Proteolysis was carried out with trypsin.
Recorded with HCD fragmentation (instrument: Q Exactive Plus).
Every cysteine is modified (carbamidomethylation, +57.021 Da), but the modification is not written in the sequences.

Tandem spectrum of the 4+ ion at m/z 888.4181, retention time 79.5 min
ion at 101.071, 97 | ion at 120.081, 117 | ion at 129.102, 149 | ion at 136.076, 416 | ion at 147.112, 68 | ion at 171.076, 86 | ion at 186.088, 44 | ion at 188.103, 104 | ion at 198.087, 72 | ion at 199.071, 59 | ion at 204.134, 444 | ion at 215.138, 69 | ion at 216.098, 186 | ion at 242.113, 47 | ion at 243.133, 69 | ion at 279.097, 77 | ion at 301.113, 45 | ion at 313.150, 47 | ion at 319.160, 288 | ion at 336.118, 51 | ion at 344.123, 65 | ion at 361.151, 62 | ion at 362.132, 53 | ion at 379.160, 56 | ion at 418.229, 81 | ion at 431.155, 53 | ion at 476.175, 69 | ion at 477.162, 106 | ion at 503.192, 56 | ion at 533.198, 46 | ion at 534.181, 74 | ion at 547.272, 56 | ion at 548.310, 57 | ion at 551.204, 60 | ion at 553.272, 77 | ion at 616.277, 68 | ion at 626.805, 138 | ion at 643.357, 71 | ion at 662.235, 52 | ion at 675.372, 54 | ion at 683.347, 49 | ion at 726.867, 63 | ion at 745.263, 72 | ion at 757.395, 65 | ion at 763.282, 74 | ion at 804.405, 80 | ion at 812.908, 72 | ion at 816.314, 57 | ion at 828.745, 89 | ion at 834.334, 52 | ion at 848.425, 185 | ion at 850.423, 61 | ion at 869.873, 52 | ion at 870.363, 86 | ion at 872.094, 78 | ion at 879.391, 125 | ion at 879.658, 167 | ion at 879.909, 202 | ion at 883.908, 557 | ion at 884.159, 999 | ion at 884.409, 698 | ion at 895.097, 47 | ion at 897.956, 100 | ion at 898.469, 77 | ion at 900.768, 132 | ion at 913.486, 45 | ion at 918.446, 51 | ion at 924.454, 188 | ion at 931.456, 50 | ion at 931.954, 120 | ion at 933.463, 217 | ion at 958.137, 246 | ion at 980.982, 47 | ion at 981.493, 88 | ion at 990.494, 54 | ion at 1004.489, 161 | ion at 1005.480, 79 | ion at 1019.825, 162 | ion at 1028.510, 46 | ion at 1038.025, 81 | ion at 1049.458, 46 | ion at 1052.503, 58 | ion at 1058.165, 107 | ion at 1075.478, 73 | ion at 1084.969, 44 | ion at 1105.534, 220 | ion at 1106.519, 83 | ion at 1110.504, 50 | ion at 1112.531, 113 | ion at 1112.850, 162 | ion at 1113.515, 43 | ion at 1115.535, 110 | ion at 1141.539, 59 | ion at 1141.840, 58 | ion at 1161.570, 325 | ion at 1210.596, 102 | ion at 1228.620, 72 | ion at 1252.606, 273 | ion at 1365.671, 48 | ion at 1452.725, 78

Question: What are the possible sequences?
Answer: QSYDGQTASEGGFDKNAVATASIFTAEEKEVN(+0.98)GK, probability 0.99

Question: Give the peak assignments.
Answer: 101.071 a1+, 120.081 imm. F, 129.102 y1-H2O+, 136.076 imm. Y, 147.112 y1+, 186.088 internal GQ, 188.103 a2+, 198.087 b2-H2O+, 199.071 b2-NH3+, 204.134 y2+, 216.098 b2+, 279.097 internal YD, 301.113 internal DGQ, 319.160 y3+, 336.118 internal YDG, 361.151 b3-H2O+, 362.132 b3-NH3+, 379.160 b3+, 418.229 y4+, 476.175 b4-H2O+, 477.162 b4-NH3+, 533.198 b5-H2O+, 534.181 b5-NH3+, 547.272 y5+, 551.204 b5+, 553.272 y10++, 626.805 y11++, 662.235 b6-NH3+, 675.372 y6+, 683.347 y12++, 726.867 y13++, 763.282 b7-NH3+, 804.405 y7+, 812.908 y15++, 828.745 y24+++, 834.334 b8-NH3+, 848.425 y16++, 869.873 b17-H2O++, 870.363 b17-NH3++, 883.908 p-H2O++++, 884.159 p-NH3++++, 884.409 p-NH3++++ iso1, 897.956 y17++, 900.768 y26+++, 924.454 y27+++, 933.463 y8+, 958.137 y28+++, 981.493 y19-H2O++, 990.494 y19++, 1004.489 y9+, 1019.825 y30+++, 1058.165 y31+++, 1084.969 b22-NH3++, 1105.534 y10+, 1112.531 y32+++, 1141.539 y33+++, 1252.606 y11+, 1452.725 y13+